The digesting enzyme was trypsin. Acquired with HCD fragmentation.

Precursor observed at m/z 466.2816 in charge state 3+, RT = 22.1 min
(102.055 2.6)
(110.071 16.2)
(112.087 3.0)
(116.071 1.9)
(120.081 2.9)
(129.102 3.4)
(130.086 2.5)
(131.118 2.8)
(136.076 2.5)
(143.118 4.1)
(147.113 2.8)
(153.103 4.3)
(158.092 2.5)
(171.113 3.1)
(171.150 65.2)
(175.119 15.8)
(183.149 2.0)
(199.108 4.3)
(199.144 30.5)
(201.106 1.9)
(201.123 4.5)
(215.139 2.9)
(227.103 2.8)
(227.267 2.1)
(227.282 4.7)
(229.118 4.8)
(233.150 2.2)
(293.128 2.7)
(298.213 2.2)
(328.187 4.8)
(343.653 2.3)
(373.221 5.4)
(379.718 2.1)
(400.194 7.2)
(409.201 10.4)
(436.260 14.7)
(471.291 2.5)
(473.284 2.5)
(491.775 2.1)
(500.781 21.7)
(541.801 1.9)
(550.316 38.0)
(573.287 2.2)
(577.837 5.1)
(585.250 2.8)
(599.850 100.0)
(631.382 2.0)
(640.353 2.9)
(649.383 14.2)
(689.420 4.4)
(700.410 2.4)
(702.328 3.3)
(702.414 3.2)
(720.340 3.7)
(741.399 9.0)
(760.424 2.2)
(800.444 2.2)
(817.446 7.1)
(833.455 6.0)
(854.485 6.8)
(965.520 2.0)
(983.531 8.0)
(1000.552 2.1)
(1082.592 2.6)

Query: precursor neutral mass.
A neutral mass of 1395.823 Da follows from (m/z − 1.00728) × 3.

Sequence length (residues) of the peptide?
A total of 12 residues.

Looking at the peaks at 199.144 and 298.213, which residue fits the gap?
Subtraction gives 99.069, which matches the residue mass of valine (V) (99.068).

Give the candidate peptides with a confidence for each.
VVVVELTQRPTR
P(correct): 0.99

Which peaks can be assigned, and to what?
175.12 → y1
373.22 → y3
379.72 → y6^2+
436.26 → y7^2+
1000.55 → y8
500.78 → y8^2+
550.32 → y9^2+
599.85 → y10^2+
649.38 → y11^2+
199.14 → b2
298.21 → b3
158.09 → y1-NH3
640.35 → y5-NH3
741.40 → y6-NH3
854.49 → y7-NH3
983.53 → y8-NH3
491.78 → y8-H2O^2+
1082.59 → y9-NH3
541.80 → y9-NH3^2+
171.15 → a2
171.11 → int. PT-CO
199.11 → int. PT
201.12 → int. VE-CO
215.14 → int. LT
229.12 → int. VE
328.19 → int. VVE
102.06 → E immonium
112.09 → R-NH3 immonium

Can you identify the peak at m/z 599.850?
The peak at m/z 599.850 comes from y10^2+, that is, the last 10 residues (VVELTQRPTR), charge 2+.

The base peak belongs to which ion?
mz=599.850; ion=y10^2+; description=the last 10 residues (VVELTQRPTR), charge 2+